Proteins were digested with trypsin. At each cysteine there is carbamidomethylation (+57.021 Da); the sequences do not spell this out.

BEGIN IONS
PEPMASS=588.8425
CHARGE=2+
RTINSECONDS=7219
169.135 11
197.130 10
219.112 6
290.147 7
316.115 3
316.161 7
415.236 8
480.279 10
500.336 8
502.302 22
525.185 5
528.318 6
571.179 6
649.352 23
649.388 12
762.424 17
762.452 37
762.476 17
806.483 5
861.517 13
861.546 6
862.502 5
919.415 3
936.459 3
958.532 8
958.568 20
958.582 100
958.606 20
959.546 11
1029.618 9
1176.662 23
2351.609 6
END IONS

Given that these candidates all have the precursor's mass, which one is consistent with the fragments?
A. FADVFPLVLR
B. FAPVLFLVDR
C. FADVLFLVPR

B = FAPVLFLVDR.

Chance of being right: 99%
Peak labels: 762.452 [y_6], 502.302 [y_4], 958.568 [y_8], 861.517 [y_7], 1029.618 [y_9], 415.236 [b_4], 316.161 [b_3], 290.147 [y_2], 219.112 [b_2], 528.318 [b_5]